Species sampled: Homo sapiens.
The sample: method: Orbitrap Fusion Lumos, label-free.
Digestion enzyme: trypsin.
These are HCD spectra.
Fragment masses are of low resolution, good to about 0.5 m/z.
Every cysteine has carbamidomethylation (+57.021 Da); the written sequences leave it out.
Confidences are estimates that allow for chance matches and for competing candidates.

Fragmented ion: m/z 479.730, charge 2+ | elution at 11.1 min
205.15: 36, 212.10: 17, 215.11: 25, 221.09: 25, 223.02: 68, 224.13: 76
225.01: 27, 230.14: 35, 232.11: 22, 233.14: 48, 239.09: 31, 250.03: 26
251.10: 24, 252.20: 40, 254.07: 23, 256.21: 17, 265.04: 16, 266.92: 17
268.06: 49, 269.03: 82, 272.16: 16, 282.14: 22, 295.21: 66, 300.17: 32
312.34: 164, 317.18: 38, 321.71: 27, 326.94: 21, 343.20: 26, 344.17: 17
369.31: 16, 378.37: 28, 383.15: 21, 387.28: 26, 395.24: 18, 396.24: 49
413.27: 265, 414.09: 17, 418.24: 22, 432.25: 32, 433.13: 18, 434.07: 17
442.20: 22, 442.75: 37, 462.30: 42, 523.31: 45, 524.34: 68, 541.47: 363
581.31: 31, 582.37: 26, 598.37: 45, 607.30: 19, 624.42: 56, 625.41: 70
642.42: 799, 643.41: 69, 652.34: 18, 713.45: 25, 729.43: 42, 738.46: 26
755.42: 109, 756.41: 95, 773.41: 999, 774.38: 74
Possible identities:
1) GQMTQTHR - near certain
Modified residues: none
Chemical formula: C37H63N15O13S
Matched intensity: 70%
Bonds covered: 5 of 7
Observed mass: 957.445 Da
Peak assignments:
295.21,y2-17
300.17,b3-17
312.34,y2
317.18,b3
396.24,y3-17
413.27,y3
414.09,y3 iso1
418.24,b4
523.31,y4-18
524.34,y4-17
541.47,y4
624.42,y5-18
625.41,y5-17
642.42,y5
643.41,y5 iso1
755.42,y6-18
773.41,y6
774.38,y6 iso1